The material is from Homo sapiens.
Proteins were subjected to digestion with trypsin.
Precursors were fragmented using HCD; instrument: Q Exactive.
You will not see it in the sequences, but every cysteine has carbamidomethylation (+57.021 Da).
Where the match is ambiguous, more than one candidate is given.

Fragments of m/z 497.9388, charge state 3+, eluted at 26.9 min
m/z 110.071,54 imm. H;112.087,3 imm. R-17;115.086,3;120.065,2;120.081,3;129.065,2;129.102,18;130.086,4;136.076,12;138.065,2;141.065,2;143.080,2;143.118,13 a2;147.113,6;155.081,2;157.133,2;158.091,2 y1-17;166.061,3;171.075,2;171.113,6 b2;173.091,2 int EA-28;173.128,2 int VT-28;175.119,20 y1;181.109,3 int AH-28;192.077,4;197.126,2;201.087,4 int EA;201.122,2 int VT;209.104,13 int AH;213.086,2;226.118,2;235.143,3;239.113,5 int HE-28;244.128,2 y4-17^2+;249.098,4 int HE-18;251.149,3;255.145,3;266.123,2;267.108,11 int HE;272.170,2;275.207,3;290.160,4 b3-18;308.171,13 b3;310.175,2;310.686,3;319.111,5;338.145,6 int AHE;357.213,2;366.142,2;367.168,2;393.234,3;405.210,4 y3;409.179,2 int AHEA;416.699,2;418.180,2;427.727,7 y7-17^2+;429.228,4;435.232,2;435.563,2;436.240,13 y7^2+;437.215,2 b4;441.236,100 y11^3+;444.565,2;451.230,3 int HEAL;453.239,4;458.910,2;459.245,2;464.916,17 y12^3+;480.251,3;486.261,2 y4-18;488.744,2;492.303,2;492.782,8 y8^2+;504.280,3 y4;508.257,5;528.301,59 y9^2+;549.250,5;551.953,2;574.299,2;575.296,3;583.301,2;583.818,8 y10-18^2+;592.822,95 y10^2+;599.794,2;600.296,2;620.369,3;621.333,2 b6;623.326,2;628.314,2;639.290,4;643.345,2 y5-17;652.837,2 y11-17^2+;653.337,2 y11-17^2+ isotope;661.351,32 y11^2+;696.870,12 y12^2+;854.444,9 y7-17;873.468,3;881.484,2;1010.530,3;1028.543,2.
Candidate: VAHEALPNRVTER (confident)
Share of listed intensity explained: 75%
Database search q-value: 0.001
Neutral mass: 1490.795 Da
Termini: one end was not made by the enzyme
Order not fixed by the main ion series: P7-R9, T11-E12